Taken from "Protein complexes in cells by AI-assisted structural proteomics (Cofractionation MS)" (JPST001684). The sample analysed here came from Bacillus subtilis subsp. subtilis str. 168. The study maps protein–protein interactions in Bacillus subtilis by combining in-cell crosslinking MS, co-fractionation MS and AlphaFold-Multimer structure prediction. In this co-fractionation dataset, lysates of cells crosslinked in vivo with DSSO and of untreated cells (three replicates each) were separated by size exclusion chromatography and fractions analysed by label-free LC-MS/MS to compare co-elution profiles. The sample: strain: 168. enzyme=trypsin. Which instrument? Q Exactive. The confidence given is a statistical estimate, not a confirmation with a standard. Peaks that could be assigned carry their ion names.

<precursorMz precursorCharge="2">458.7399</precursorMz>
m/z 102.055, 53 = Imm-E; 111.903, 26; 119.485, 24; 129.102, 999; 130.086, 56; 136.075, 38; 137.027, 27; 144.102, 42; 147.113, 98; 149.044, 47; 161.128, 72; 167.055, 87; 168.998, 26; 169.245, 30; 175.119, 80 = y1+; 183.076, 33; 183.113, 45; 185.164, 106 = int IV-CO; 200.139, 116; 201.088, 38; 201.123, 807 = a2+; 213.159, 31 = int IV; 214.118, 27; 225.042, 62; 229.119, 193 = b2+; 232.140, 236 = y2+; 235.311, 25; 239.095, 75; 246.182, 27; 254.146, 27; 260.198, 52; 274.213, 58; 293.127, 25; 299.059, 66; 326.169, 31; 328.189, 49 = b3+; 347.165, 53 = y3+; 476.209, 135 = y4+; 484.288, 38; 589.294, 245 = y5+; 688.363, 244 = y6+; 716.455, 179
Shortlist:
1) DIVIEDGR [99%]
Calculated monoisotopic mass: 915.4662 Da
Precursor mass error: -1.0 ppm
Intensity explained: 47%
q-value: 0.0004
From protein: ATP-dependent RecD2 DNA helicase (recD2, O34481)
Protein positions: 289-296
Organism: Bacillus subtilis
Measured neutral mass: 915.465 Da
Order not shown by the fragments: D1-I2